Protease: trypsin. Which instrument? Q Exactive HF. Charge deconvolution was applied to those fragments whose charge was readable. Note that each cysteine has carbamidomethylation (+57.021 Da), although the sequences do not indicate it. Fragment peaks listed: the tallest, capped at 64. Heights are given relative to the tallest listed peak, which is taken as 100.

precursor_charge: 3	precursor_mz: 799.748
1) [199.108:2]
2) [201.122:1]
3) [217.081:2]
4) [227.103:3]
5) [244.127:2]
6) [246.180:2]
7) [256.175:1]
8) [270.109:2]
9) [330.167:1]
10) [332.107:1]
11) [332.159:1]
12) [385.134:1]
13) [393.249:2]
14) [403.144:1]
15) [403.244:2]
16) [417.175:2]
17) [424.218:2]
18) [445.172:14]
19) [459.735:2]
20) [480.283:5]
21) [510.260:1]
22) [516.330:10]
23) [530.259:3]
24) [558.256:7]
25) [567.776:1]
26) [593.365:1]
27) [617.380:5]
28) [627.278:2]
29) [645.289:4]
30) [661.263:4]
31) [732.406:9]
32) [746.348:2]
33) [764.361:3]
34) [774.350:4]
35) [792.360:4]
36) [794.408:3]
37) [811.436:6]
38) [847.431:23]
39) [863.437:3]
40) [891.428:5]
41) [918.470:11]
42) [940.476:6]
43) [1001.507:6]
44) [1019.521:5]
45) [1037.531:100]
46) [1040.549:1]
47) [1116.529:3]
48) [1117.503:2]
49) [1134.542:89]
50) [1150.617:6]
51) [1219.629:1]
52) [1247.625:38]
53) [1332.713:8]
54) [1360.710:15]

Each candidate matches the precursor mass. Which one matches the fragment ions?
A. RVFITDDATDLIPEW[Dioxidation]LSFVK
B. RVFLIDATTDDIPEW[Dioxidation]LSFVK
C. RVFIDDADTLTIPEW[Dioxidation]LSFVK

RVFITDDATDLIPEW[Dioxidation]LSFVK, choice A. Per candidate, the matched b and y ions number 23 for A, 13 for B and 13 for C.

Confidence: very likely, 90%
Ions assigned:
- y2, 246.18
- y3, 393.25
- y4, 480.28
- y5, 593.37
- y6, 811.44
- y7, 940.48
- y8, 1037.53
- y9, 1150.62
- b2, 256.18
- b3, 403.24
- b4, 516.33
- b5, 617.38
- b6, 732.41
- b7, 847.43
- b7(2+), 424.22
- b8, 918.47
- b8(2+), 459.74
- b9, 1019.52
- b9(2+), 510.26
- b10, 1134.54
- b10(2+), 567.78
- b11, 1247.63
- b12, 1360.71
- y6-NH3, 794.41
- b9-H2O, 1001.51
- b10-H2O, 1116.53
- b10-NH3, 1117.50
- a11, 1219.63
- a12, 1332.71
- internal PE-CO, 199.11
- internal LS, 201.12
- internal TD, 217.08
- internal PE, 227.10
- internal ITD, 330.17
- internal TDD, 332.11
- internal W[Dioxidation]L, 332.16
- internal TDDA, 403.14
- internal PEW[Dioxidation], 445.17
- internal IPEW[Dioxidation], 558.26
- internal PEW[Dioxidation]LS, 645.29
- internal PEW[Dioxidation]LSF, 792.36